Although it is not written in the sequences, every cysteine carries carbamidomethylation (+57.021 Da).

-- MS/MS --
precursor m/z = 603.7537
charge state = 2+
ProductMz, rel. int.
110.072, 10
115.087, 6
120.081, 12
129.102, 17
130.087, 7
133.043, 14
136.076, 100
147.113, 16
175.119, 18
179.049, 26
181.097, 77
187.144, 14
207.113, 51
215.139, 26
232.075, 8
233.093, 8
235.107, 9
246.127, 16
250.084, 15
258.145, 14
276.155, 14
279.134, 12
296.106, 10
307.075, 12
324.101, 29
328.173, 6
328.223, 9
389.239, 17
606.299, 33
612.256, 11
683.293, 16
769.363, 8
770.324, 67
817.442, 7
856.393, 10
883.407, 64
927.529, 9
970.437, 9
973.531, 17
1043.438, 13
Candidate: YCLSACNYR (prob. 99%)
Modified residues: only the fixed ones
Chemical formula: C50H75N15O16S2
Theoretical neutral mass: 1205.4958 Da
Explained intensity: 41%
Backbone bonds with an ion: 6 of 8
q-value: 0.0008
Measured neutral mass: 1205.493 Da
Stretches of unproven order: C6-Y8
Matched peaks:
imm. C(cam)	133.043
imm. Y	136.076
y1	175.119
a2	296.106
b2	324.101
y4	612.256
y5	683.293
y6	770.324
y7	883.407
y8	1043.438

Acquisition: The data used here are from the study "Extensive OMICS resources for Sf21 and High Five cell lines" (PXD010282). Species listed for the study: Spodoptera frugiperda and Trichoplusia ni. Sample conditions: strain: Sf21; material: cells; extract: tryptic peptides, high pH reversed-phase prefractionated; method: MaxQuant Andromeda peak list, HCD FTMS. Proteolytic enzyme: trypsin. Fragments with a clear isotope pattern were recalculated as singly charged ions.